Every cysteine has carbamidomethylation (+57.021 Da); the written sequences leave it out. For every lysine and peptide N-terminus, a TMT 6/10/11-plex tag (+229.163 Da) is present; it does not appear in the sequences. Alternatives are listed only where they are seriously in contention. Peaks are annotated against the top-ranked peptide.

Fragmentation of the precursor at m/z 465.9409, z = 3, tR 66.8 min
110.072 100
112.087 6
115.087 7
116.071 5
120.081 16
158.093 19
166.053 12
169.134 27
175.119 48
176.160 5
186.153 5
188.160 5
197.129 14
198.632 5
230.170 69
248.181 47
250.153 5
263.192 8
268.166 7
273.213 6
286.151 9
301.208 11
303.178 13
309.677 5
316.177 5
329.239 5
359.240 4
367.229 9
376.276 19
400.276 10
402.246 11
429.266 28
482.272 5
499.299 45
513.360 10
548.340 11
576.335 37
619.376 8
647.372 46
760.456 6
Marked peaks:
175.12  y1 +R
303.18  y3 +AG
402.25  y4 +V
499.30  y5 +P
250.15  y5++
301.21  b1 +A
429.27  b2 +Q
576.34  b3 +F
647.37  b4 +A
760.46  b5 +I
158.09  y1-NH3
286.15  y3-NH3
482.27  y5-NH3
273.21  a1
548.34  a3
619.38  a4
169.13  internal-PV-CO
197.13  internal-PV
268.17  internal-PVA
110.07  H immonium
112.09  R-NH3 immonium
120.08  F immonium
230.17  tag ion
Suggested sequence: AQFAIHPVAGR
Assignment confidence: near certain
Modifications: only the fixed ones
Chemical formula: C61[13C]4H103N18[15N]O15
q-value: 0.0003

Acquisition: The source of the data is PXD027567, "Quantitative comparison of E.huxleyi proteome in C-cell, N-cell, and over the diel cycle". Sample from Emiliania huxleyi. The digesting enzyme was trypsin. The peptide ions were fragmented by HCD; the mass spectrometer was Q Exactive HF.